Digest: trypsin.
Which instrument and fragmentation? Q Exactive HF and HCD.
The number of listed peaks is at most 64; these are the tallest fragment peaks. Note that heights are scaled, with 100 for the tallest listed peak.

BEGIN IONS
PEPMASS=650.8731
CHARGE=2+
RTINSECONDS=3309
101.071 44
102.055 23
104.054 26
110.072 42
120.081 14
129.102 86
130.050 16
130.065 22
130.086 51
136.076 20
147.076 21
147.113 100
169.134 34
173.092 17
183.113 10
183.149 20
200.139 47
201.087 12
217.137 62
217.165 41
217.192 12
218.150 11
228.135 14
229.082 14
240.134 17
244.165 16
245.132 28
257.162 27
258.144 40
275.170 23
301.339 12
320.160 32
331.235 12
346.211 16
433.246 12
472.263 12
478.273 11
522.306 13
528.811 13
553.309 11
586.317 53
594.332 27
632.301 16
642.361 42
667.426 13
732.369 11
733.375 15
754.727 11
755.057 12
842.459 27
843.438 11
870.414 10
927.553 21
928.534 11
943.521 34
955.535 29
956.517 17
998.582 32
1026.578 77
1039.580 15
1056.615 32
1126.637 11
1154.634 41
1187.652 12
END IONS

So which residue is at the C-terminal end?
Lysine, K.

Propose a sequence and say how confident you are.
  IMVDRINLAQK (firm)

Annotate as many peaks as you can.
147.11  y1
275.17  y2
346.21  y3
1056.62  y9
528.81  y9^2
1187.65  y10
594.33  y10^2
245.13  b2
842.46  b7
955.54  b8
478.27  b8^2
1026.58  b9
1154.63  b10
129.10  y1-18
130.09  y1-17
257.16  y2-18
258.14  y2-17
1039.58  y9-17
217.14  a2
998.58  a9
1126.64  a10
642.36  p-17^2
200.14  internal IN-28
228.14  internal IN
101.07  immonium Q
104.05  immonium M

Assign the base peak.
The signal at m/z 147.113 corresponds to y1, namely the last residue (K), charge 1+.

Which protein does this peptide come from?
Plectin (Plec, Q9QXS1), residues 4488 to 4498.

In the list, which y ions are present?
y1, y2, y3, y9 and y10.